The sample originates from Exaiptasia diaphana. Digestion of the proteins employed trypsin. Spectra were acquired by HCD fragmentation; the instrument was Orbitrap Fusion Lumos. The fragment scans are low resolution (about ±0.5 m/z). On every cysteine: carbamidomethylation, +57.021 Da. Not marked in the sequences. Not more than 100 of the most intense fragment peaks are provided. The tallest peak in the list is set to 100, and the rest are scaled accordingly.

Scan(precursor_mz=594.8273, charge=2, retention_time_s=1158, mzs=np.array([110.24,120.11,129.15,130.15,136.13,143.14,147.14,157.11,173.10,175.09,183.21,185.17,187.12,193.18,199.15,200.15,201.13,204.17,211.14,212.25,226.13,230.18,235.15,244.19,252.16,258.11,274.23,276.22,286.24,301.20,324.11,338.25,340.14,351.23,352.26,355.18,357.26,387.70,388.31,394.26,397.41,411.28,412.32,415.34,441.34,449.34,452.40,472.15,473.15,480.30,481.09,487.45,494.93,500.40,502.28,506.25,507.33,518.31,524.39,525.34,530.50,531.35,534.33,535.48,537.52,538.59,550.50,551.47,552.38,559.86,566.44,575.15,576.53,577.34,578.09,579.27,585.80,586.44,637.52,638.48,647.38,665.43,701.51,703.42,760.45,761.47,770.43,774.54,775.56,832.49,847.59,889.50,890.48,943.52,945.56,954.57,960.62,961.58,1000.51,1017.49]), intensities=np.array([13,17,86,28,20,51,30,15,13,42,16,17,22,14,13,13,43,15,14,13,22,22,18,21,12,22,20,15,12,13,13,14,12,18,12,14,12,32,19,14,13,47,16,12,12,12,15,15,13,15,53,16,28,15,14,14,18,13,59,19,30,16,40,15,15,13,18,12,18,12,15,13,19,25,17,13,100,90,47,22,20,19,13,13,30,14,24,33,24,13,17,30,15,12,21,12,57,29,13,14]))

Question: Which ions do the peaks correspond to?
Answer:
m/z 585.80: parent-H2O 2+
m/z 524.39: y4
m/z 960.62: y8
m/z 481.09: y8 2+
m/z 637.52: y5
m/z 411.28: y3
m/z 201.13: a2
m/z 175.09: y1
m/z 534.33: b5-H2O
m/z 774.54: y6
m/z 387.70: y6 2+
m/z 530.50: y9 2+
m/z 760.45: b7-H2O
m/z 961.58: y8 isotope
m/z 638.48: y5 isotope
m/z 258.11: a3
m/z 274.23: y2
m/z 647.38: b6-H2O
m/z 525.34: y4 isotope
m/z 665.43: b6
m/z 507.33: y4-NH3
m/z 552.38: b5
m/z 412.32: y3 isotope
m/z 535.48: b5-H2O isotope
m/z 761.47: b7-H2O isotope
m/z 394.26: y3-NH3
m/z 211.14: b2-H2O
m/z 110.24: imm. H
m/z 286.24: b3
m/z 415.34: b4
m/z 943.52: y8-NH3

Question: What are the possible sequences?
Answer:
* EVGEHLIHVR	99%